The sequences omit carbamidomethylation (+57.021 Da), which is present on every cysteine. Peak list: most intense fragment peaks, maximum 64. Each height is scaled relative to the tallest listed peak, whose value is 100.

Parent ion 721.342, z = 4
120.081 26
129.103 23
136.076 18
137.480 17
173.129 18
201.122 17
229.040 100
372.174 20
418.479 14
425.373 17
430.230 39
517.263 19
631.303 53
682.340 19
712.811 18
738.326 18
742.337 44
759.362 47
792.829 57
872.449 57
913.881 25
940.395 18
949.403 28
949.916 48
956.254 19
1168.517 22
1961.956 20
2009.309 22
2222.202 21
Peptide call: ELEKDMHYYQSCLEAILQNSPDAK
Est. probability: 0.90
Molecular formula: C124H192N32O43S2
Calculated monoisotopic mass: 2881.3262 Da
Intensity explained: 56%
Interpreted peaks: y4 (430.230) | y5 (517.263) | y6 (631.303) | y7 (759.362) | y8 (872.449) | b3 (372.174) | b11++ (712.811) | b12++ (792.829) | b14++ (913.881) | b15++ (949.403) | y1-H2O (129.103) | y2-NH3 (201.122) | y7-NH3 (742.337) | b15-H2O++ (940.395) | immonium Y (136.076)

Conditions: Sample species: Homo sapiens. Recorded for this sample: material: frontal cortex; clinical group: Alzheimer's disease. The digesting enzyme was trypsin. Note that the data were acquired on Orbitrap Eclipse with HCD fragmentation.